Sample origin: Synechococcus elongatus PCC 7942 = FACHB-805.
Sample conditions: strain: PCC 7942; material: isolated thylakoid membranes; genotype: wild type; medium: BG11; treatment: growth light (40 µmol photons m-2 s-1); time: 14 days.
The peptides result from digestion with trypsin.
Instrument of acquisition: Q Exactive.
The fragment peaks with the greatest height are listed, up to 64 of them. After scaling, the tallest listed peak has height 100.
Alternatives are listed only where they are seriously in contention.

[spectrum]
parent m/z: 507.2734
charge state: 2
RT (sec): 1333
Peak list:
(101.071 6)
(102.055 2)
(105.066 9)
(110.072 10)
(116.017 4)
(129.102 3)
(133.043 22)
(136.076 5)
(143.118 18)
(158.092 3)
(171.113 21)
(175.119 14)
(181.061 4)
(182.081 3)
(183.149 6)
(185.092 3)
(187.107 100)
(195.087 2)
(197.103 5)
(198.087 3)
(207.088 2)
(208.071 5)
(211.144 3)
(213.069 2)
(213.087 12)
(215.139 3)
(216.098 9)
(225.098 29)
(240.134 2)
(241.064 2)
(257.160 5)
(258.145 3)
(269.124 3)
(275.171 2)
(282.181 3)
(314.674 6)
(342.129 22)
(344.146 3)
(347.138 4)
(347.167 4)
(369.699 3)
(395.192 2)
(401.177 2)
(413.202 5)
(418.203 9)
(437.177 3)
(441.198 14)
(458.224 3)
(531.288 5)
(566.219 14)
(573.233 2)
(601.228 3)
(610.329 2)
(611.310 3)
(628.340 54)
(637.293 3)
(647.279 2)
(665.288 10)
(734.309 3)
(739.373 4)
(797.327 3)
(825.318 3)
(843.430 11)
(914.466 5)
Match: VASQPIAGDR
Probability: 99%
Not ruled out: none in contention
Molecular formula: C42H72N14O15 | Theoretical neutral mass: 1012.5302 Da | Share of listed intensity explained: 34% | Cleavages seen: 8 of 9 | Neutral mass: 1012.532 Da | Specificity: one end was not made by the enzyme | Order not shown by the fragments: G8-D9
Fragment assignments:
m/z 628.34: y_6
m/z 171.11: b_2
m/z 143.12: a_2
m/z 175.12: y_1
m/z 843.43: y_8
m/z 418.20: y_4
m/z 314.67: y_6 2+
m/z 101.07: immonium Q
m/z 914.47: y_9
m/z 531.29: y_5
m/z 347.17: y_3
m/z 739.37: y_7-NH3
m/z 158.09: y_1-NH3
m/z 282.18: internal-PIA
m/z 369.70: y_7-H2O 2+
m/z 258.15: b_3
m/z 611.31: y_6-NH3
m/z 401.18: y_4-NH3
m/z 610.33: y_6-H2O
m/z 240.13: b_3-H2O